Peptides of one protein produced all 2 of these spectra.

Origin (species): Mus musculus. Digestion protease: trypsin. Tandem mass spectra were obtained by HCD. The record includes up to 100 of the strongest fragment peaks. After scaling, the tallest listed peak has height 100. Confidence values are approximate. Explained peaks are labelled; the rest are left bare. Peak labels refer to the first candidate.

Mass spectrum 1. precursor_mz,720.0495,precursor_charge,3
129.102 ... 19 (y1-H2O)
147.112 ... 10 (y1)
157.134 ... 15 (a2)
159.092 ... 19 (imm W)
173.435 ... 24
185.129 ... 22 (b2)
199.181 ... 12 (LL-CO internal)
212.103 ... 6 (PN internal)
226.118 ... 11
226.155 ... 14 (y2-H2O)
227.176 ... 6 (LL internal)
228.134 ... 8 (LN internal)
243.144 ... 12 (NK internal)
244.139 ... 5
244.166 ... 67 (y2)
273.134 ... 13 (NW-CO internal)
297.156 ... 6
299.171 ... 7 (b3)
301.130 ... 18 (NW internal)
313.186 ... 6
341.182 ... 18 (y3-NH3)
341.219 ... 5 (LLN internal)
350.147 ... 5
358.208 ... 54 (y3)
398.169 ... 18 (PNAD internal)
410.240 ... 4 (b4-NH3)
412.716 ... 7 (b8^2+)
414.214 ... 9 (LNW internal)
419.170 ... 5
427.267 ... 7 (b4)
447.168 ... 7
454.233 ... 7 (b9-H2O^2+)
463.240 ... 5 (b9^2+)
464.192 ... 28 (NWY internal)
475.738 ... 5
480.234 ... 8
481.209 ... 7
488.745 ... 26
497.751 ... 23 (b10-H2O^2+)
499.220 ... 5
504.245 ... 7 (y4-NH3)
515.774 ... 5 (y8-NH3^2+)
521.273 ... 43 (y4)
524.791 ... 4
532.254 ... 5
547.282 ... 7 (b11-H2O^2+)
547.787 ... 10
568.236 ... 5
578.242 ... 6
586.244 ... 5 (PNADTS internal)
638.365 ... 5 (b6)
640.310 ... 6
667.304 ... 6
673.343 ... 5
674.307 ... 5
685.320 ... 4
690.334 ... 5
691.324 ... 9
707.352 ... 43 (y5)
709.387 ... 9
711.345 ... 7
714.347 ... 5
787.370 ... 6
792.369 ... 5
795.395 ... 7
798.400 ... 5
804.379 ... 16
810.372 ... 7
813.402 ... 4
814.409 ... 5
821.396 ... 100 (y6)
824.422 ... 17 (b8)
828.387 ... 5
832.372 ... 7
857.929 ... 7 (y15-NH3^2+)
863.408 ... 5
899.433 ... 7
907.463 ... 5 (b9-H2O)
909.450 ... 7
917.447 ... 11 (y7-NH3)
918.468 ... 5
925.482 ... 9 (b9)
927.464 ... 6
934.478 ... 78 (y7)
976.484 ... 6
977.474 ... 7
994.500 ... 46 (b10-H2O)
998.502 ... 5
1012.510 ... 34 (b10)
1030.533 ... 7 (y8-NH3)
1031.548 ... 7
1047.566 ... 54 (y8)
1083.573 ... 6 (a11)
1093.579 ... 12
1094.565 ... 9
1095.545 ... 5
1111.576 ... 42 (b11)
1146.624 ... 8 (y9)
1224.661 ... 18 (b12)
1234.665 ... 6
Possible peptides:
* IANKPNADTSVLLNWYNPK - 0.99

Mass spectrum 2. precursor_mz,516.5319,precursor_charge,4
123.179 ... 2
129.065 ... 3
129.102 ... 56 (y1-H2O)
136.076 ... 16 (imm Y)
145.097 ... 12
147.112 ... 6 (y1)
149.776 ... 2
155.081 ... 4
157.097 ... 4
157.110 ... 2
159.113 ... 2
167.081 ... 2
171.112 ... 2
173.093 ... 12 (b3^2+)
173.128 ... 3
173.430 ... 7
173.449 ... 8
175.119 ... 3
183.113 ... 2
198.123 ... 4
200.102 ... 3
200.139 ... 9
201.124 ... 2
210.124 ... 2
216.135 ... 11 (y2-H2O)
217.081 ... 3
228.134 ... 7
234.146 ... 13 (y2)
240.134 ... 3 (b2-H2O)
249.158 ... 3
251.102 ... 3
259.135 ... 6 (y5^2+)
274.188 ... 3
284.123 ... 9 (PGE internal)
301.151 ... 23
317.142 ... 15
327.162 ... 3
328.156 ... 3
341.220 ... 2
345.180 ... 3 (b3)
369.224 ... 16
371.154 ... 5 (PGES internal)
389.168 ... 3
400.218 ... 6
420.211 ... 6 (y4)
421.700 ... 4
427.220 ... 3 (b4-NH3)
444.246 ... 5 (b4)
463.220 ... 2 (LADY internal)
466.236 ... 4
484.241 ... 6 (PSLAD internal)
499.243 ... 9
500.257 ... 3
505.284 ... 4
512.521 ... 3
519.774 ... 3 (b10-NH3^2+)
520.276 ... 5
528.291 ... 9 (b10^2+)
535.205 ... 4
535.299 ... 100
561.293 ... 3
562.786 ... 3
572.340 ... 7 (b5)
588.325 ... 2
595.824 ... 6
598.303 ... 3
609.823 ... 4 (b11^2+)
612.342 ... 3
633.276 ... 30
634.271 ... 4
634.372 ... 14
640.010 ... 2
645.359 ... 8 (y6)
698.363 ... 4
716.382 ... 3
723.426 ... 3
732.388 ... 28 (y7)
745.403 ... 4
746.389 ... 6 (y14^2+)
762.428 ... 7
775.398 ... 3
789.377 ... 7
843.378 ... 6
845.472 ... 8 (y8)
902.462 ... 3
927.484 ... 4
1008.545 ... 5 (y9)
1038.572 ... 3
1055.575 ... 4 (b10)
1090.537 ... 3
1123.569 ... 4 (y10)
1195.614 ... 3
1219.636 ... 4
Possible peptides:
* KESVKPSLADYLSKPGESK - 0.99

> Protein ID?
Tudor domain-containing protein 6 (Tdrd6, F2Z429).